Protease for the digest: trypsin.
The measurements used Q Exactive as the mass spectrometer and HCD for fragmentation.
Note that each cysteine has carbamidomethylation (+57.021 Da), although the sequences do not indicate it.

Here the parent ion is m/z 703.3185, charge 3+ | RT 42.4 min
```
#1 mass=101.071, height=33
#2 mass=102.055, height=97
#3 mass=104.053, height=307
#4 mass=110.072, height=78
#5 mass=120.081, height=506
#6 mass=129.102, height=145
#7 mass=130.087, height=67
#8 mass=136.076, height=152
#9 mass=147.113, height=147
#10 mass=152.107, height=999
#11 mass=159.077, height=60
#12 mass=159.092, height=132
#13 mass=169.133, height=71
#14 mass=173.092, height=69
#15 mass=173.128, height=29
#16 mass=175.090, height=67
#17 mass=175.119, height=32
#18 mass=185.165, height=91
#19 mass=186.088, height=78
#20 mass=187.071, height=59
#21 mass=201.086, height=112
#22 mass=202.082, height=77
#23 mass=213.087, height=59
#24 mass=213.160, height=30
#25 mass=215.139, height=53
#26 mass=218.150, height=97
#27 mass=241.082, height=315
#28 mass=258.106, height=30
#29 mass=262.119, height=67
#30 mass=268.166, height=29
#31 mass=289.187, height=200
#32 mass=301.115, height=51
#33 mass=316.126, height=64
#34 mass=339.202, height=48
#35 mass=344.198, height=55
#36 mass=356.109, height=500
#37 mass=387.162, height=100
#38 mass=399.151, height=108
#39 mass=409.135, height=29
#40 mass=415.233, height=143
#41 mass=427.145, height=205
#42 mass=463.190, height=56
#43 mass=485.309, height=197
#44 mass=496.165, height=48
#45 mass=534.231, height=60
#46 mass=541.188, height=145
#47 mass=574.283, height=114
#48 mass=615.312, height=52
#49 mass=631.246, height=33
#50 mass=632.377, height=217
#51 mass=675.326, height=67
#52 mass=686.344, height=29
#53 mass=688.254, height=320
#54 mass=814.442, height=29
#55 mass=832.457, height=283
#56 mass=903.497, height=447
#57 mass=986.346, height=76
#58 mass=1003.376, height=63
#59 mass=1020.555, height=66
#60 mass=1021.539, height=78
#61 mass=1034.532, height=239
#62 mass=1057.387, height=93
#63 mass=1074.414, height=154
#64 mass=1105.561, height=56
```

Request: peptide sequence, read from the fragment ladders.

Charge 3+ and m/z 703.3185 put the neutral mass of the precursor at 2106.934 Da.

For the y series, read from the C-terminus and start from water plus a proton (19.018):
y1 147.113: +128.095 = K
y2 218.150: +71.037 = A
y3 289.187: +71.037 = A
y? 485.309: +196.122 = maybe P + V; order not shown
y? 632.377: +147.068 = F
y? 832.457: +200.080 = maybe A + E; order not shown
y? 903.497: +71.040 = A
y? 1034.532: +131.035 = M
y? 1105.561: +71.029 = A
From the last y ion to the whole peptide (MH+): 1002.38 = a gap, not read here

For the b series, read from the N-terminus and start from a proton (1.007):
b? 241.082: +240.075 = a gap, not read here
b? 356.109: +115.027 = D
b? 427.145: +71.036 = A
b? 541.188: +114.043 = N
b? 688.254: +147.066 = F
b? 1003.376: +315.122 = maybe E + W; order not shown
b? 1074.414: +71.038 = A

What the steps support is <gap 240.075>DANF<gap 315.122>AMA<gap 200.080>F<gap 196.122>AAK; they leave the rest open.

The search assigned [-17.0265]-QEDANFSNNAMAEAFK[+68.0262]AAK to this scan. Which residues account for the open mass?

Gap 240.075 -> [-17.0265]-QE (240.075)
Gap 315.122 -> SNN (315.118)
Gap 200.080 -> EA (200.080)
Gap 196.122 -> K[+68.0262] (196.121)
Peptide mass: 2106.932 Da (calculated).

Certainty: high, 99%
Peak identities: immonium Q at 101.071 | immonium E at 102.055 | immonium M at 104.053 | immonium F at 120.081 | y1-H2O at 129.102 | y1-NH3 at 130.087 | y1 at 147.113 | internal DA-CO at 159.077 | internal AE-CO at 173.092 | internal AN at 186.088 | internal DA at 187.071 | internal AE at 201.086 | internal SN at 202.082 | a2 at 213.087 | y2 at 218.150 | b2 at 241.082 | internal NF at 262.119 | internal K[+68.0262]A at 268.166 | y3 at 289.187 | internal DAN at 301.115 | internal SNN at 316.126 | internal K[+68.0262]AA at 339.202 | internal FK[+68.0262] at 344.198 | b3 at 356.109 | internal SNNA at 387.162 | a4 at 399.151 | b4-H2O at 409.135 | internal AFK[+68.0262] at 415.233 | b4 at 427.145 | internal NFSN at 463.190 | y4 at 485.309 | b5 at 541.188 | y5 at 632.377 | b6 at 688.254 | y7-H2O at 814.442 | y7 at 832.457 | y8 at 903.497 | b9-NH3 at 986.346 | b9 at 1003.376 | y9 at 1034.532 | b10-NH3 at 1057.387 | b10 at 1074.414 | y10 at 1105.561